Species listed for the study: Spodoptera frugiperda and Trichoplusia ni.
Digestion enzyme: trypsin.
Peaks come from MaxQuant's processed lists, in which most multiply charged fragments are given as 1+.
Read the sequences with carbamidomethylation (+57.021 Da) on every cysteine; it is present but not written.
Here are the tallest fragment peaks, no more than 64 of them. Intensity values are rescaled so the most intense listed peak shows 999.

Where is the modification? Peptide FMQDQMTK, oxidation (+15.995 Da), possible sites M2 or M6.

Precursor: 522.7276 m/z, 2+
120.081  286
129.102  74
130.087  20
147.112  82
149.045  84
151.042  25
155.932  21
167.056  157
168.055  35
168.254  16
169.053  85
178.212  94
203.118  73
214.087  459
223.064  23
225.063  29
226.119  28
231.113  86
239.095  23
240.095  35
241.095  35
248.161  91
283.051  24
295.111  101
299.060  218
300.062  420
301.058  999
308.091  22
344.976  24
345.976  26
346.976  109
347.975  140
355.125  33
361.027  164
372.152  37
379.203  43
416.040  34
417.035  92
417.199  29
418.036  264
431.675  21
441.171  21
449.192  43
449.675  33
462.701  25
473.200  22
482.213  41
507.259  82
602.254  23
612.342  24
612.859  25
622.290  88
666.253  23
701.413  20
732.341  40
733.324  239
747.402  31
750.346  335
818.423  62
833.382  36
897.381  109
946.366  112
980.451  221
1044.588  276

The site is M2, and the peptide is written FM(ox)QDQMTK. A fit to b2 at 295.111, y5 at 622.290 and y6 at 750.346 is obtained with M2 and not with M6.

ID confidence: very strong
Peak identities: 147.112: y1; 248.161: y2; 379.203: y3; 507.259: y4; 622.290: y5; 750.346: y6; 897.381: y7; 449.192: y7++; 295.111: b2; 666.253: b5; 129.102: y1-H2O; 130.087: y1-NH3; 732.341: y6-H2O; 733.324: y6-NH3; 833.382: y7-CH4SO; 231.113: b2-CH4SO; 602.254: b5-CH4SO; 372.152: internal-QDQ; 120.081: Imm-F